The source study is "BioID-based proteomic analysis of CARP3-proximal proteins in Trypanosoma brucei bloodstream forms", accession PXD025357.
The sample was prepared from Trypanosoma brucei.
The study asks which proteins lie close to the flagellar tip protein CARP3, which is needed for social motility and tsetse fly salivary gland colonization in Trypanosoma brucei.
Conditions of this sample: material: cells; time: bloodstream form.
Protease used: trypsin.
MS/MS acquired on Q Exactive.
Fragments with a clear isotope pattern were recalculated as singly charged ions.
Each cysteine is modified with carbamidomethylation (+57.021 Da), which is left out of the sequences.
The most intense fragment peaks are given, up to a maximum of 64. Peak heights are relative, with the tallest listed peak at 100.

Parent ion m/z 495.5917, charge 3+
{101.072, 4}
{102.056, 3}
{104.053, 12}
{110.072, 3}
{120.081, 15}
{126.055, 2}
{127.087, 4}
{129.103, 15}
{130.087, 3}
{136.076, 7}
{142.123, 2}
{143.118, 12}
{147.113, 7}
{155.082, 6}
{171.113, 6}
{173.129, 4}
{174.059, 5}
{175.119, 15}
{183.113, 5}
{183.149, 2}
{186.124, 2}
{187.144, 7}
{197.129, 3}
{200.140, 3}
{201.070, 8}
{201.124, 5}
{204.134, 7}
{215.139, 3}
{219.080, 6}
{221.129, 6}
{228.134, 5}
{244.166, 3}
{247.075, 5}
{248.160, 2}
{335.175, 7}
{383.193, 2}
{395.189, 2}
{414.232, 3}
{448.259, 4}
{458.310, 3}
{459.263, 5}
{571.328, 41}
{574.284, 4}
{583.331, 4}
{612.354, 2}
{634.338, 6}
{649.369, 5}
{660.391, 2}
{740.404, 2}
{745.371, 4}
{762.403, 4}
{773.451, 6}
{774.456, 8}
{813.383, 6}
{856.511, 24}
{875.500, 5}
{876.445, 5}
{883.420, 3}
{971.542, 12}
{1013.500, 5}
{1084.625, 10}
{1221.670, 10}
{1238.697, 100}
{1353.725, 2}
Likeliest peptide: MDPGIDNLANIRR
P(correct): 99%
Competing matches: none in contention
Calculated mass: 1483.7565 Da
Error: -2.2 ppm
Intensity explained: 56%
Cleavages seen: 7 of 12
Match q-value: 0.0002
Neutral mass: 1483.753 Da
Order not fixed by the main ion series: N7-R12
Annotation: imm M (104.053), int. PG-CO (127.087), int. GI-CO (143.118), int. PG (155.082), int. GI (171.113), y1 (175.119), int. NL-CO (200.140), a2 (219.080), int. NL (228.134), b2 (247.075), int. DPGI (383.193), y10 2+ (571.328), y5-NH3 (612.354), y7 (856.511), y8 (971.542), y9 (1084.625), y11-NH3 (1221.670), y11 (1238.697), y12 (1353.725)